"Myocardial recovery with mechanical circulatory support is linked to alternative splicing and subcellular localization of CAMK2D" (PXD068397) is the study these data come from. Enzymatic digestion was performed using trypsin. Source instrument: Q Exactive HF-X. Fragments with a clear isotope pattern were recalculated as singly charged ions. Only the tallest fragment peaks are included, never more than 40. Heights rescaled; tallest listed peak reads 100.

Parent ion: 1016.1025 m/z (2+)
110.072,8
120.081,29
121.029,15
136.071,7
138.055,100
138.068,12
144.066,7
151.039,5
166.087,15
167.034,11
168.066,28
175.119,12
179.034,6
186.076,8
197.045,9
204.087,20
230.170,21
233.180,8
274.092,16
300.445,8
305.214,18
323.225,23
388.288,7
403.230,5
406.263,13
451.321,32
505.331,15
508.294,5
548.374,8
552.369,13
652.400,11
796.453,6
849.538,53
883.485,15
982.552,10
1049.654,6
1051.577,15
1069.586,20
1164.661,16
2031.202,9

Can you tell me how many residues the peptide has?
A total of 14 residues.

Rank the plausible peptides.
  [TMTpro]-TVFSGSVSIPSITK[TMTpro] (prob. 0.99)

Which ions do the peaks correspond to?
y_5	849.538
y_1	451.321
imm F	120.081
b_8	1069.586
intact tag	305.214
b_9-H2O	1164.661
b_2	505.331
b_6	883.485
b_8-H2O	1051.577
b_1	406.263
y_2	552.369
b_3	652.400
b_7	982.552
prec	2031.202
y_7	1049.654
b_5	796.453